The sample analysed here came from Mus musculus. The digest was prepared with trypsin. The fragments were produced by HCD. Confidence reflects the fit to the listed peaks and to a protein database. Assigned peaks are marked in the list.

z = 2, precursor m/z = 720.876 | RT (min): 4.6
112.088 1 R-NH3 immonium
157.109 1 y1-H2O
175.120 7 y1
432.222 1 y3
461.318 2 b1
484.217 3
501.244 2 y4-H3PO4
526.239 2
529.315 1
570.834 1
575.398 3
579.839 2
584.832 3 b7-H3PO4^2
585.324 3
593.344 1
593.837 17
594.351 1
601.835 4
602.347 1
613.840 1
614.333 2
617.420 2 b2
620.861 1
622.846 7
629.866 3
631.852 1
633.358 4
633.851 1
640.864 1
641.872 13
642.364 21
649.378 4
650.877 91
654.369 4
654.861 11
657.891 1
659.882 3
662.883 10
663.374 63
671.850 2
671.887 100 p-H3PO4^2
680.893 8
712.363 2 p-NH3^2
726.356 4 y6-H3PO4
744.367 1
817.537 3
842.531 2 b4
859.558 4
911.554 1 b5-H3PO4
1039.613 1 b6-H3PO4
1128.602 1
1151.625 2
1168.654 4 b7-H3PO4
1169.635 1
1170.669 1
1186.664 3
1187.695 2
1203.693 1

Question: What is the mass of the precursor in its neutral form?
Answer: Applying (m/z − 1.00728) × 2 yields 1439.737 Da.

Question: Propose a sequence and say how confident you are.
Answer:
1. [+304.2071]-RRPQS[+79.9663]QER: 0.99

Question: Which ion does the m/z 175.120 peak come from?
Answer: At m/z 175.120 the ion is y1, which denotes the last residue (R), charge 1+.

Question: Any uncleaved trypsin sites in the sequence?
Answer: 1, namely after R1.